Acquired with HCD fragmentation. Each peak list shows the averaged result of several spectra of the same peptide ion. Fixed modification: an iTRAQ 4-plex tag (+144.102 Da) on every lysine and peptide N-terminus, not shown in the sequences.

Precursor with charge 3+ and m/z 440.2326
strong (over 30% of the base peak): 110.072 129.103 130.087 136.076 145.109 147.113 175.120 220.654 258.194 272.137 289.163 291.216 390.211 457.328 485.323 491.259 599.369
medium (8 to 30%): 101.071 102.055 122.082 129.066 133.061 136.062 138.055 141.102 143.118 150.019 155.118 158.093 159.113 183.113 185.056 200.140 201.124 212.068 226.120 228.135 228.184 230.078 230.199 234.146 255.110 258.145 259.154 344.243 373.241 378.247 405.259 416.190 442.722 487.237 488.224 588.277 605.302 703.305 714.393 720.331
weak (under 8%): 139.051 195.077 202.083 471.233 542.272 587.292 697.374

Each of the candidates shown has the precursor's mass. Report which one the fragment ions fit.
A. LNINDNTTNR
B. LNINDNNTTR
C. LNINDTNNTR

A: LNINDNTTNR. Matched fragment ions of the b and y series: 10 for A, 8 for B and 8 for C.

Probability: 0.99
Peak assignments: {"whole tag": 145.109, "y1-NH3": 158.093, "y1": 175.120, "int(NI-CO)": 200.140, "int(ND-CO)": 202.083, "int(NI)": 228.135, "int(ND)": 230.078, "a1": 230.199, "b1": 258.194, "y2-NH3": 272.137, "y2": 289.163, "a2": 344.243, "y3": 390.211, "a3": 457.328, "b3": 485.323, "y4": 491.259, "y5-H2O": 587.292, "y5-NH3": 588.277, "b4": 599.369, "y5": 605.302, "b5-NH3": 697.374, "y6-NH3": 703.305, "b5": 714.393, "y6": 720.331}